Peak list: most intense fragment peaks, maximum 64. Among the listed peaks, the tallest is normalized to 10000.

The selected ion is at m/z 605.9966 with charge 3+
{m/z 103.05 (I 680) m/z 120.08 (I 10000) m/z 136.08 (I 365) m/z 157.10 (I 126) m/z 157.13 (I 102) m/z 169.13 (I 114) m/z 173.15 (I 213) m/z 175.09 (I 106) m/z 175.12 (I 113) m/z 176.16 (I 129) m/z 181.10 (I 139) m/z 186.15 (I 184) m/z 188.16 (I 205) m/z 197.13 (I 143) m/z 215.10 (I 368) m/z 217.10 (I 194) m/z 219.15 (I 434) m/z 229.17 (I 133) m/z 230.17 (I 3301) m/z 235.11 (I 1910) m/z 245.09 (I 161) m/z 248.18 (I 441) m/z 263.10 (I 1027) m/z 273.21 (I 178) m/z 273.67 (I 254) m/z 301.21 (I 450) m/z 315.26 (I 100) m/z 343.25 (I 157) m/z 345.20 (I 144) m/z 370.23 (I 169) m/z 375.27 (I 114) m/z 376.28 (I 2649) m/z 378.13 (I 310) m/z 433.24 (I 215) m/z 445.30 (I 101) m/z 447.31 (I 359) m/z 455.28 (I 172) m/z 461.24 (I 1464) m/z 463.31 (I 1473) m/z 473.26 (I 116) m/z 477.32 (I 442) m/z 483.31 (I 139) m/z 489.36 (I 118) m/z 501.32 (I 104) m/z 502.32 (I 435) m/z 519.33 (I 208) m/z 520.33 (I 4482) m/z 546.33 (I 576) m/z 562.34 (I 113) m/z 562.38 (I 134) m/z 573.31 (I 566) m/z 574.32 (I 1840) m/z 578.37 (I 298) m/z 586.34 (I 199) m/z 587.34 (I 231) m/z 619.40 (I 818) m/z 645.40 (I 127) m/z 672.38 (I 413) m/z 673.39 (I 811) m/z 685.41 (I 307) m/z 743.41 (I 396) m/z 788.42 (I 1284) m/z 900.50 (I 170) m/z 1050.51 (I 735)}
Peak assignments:
120.08	Imm-F
520.33	y3
230.17	cleaved tag
376.28	y1
235.11	internal DF-CO
574.32	b3
463.31	y2
461.24	b2
788.42	b5
263.10	internal DF
619.40	y4
673.39	b4
1050.51	b7
546.33	a3
301.21	b1
502.32	y3-H2O
215.10	internal VD
378.13	internal DFD
433.24	a2
273.21	a1
645.40	a4
157.10	internal VG
445.30	y2-H2O
Ranking:
- (+229.16)-AC(+57.02)IVDFDFVGSK(+229.16)	99%
Chemical formula: C77[13C]8H132N16[15N]2O23S
Share of listed intensity explained: 79%
Observed mass: 1814.968 Da
Order taken from the database: F6-D7

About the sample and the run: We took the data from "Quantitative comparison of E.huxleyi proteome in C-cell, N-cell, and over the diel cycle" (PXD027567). The sample was obtained from Emiliania huxleyi. Protein cleavage by trypsin. The peptide ions were fragmented by HCD; the mass spectrometer was Q Exactive HF.